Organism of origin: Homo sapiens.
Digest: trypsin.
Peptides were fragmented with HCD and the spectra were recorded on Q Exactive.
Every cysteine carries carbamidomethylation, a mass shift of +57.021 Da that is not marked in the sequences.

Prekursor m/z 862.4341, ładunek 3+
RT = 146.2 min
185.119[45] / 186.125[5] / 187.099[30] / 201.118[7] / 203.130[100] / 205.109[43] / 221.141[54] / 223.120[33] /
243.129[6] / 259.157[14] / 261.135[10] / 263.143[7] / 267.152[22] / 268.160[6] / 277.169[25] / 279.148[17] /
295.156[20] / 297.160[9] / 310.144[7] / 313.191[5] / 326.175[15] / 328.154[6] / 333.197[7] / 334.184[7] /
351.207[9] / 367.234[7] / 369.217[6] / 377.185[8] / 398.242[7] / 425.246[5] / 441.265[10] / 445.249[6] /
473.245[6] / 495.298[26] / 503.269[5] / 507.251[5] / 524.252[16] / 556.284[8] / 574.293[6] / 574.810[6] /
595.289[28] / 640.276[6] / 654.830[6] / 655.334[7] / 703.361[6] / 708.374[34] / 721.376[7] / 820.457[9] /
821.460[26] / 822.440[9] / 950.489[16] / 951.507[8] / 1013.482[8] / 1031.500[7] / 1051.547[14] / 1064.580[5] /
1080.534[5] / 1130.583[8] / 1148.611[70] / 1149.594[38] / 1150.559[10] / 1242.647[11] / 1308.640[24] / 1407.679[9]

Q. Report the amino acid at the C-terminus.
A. R, that is, arginine.

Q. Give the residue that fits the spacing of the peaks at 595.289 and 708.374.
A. Taking the difference yields 113.085, in agreement with leucine or isoleucine (L/I), residue mass 113.084.

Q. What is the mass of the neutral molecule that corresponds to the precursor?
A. 2584.280 Da. Working: subtract the proton mass 1.00728 from the m/z, then multiply by 3.

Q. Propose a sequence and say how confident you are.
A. FFYPLDFTFVCPTEIIAFSDR, probability 99%

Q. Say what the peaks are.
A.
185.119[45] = ? / 186.125[5] = ? / 187.099[30] = ? / 201.118[7] = ? / 203.130[100] = ? / 205.109[43] = ? / 221.141[54] = ? / 223.120[33] = ? /
243.129[6] = ? / 259.157[14] = ? / 261.135[10] = ? / 263.143[7] = ? / 267.152[22] = a2 / 268.160[6] = ? / 277.169[25] = ? / 279.148[17] = ? /
295.156[20] = ? / 297.160[9] = ? / 310.144[7] = internal PTE-H2O / 313.191[5] = ? / 326.175[15] = internal PLD / 328.154[6] = internal PTE / 333.197[7] = ? / 334.184[7] = ? /
351.207[9] = ? / 367.234[7] = ? / 369.217[6] = ? / 377.185[8] = y3 / 398.242[7] = ? / 425.246[5] = ? / 441.265[10] = ? / 445.249[6] = ? /
473.245[6] = internal PLDF / 495.298[26] = ? / 503.269[5] = ? / 507.251[5] = ? / 524.252[16] = y4 / 556.284[8] = ? / 574.293[6] = internal PLDFT / 574.810[6] = y10 2+ /
595.289[28] = y5 / 640.276[6] = ? / 654.830[6] = y11 2+ / 655.334[7] = y11 2+ isotope / 703.361[6] = ? / 708.374[34] = y6 / 721.376[7] = ? / 820.457[9] = ? /
821.460[26] = y7 / 822.440[9] = ? / 950.489[16] = y8 / 951.507[8] = ? / 1013.482[8] = b8-H2O / 1031.500[7] = b8 / 1051.547[14] = y9 / 1064.580[5] = ? /
1080.534[5] = ? / 1130.583[8] = y10-H2O / 1148.611[70] = y10 / 1149.594[38] = ? / 1150.559[10] = ? / 1242.647[11] = ? / 1308.640[24] = y11 / 1407.679[9] = y12

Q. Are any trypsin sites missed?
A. None were missed.

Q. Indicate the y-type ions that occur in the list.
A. y3, y4, y5, y6, y7, y8, y9, y10, y11 and y12.

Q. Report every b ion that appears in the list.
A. b8.